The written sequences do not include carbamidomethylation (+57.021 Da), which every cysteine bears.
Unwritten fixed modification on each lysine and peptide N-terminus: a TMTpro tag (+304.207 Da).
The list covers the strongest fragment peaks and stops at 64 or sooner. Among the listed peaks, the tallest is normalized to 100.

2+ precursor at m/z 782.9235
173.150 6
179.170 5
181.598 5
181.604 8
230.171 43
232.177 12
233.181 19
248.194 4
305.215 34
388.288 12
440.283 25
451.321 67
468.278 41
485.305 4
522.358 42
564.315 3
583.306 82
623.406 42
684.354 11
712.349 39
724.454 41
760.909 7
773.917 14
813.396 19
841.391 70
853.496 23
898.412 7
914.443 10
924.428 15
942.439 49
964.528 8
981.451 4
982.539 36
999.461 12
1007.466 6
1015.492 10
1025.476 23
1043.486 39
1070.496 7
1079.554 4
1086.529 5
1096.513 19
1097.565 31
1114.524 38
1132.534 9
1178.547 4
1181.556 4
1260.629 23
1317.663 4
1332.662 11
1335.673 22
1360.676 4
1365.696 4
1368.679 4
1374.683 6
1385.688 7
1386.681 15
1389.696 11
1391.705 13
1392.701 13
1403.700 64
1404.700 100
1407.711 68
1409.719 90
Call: YDEETTAK, probability 0.99
Mods: only the fixed ones; Calculated mass: 1563.8277 Da; Share of listed intensity explained: 57%; Backbone bonds with an ion: 7 of 7; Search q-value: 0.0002; Source protein: Homeobox protein cut-like 1 (Cux1, P53564); Protein's organism: Mus musculus; Observed mass: 1563.832 Da; Residues the ladder does not order: none
Fragment assignments: 305.22 (whole tag), 440.28 (a1), 451.32 (y1), 468.28 (b1), 522.36 (y2), 583.31 (b2), 623.41 (y3), 684.35 (a3), 712.35 (b3), 724.45 (y4), 773.92 (precursor-H2O^2), 813.40 (a4), 841.39 (b4), 853.50 (y5), 914.44 (a5), 924.43 (b5-H2O), 942.44 (b5), 964.53 (y6-H2O), 982.54 (y6), 1015.49 (a6), 1025.48 (b6-H2O), 1043.49 (b6), 1079.55 (y7-H2O), 1086.53 (a7), 1096.51 (b7-H2O), 1097.57 (y7), 1114.52 (b7)

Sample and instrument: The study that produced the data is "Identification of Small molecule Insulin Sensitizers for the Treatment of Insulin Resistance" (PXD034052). This sample is of Mus musculus origin. Conditions of this sample: multiplex: pooled TMTpro-16plex channels of mixed experimental conditions. The proteins underwent trypsin digestion. MS instrument: Orbitrap Eclipse | fragmentation: HCD.